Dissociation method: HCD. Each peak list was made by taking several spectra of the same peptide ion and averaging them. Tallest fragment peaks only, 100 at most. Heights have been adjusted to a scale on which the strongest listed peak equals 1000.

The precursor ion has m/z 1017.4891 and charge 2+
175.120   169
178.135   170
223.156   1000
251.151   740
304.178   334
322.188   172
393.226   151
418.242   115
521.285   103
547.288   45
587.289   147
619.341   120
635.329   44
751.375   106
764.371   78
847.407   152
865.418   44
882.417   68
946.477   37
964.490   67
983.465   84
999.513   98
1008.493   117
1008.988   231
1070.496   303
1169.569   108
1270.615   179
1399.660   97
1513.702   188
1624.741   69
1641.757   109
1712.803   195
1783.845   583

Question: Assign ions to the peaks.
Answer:
- y1 +R, 175.120
- y4 +AAT, 418.242
- y5 +E, 547.288
- y7 +GF, 751.375
- y8 +M, 882.417
- y9 +T, 983.465
- y10 +S, 1070.496
- y11 +V, 1169.569
- y12 +T, 1270.615
- y13 +E, 1399.660
- y14 +N, 1513.702
- y15 +Q, 1641.757
- y16 +A, 1712.803
- y17 +A, 1783.845
- b2 +HI, 251.151
- b3 +A, 322.188
- b4 +A, 393.226
- b5 +Q, 521.285
- b6 +N, 635.329
- b7 +E, 764.371
- b8 +T, 865.418
- b9 +V, 964.490
- y15-NH3, 1624.741
- b3-H2O, 304.178
- b8-H2O, 847.407
- b9-H2O, 946.477
- a2, 223.156
- precursor-H2O++, 1008.493
- precursor-NH3++, 1008.988

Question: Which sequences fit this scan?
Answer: HIAAQNETVSTMGFEAATR
Assignment confidence: confident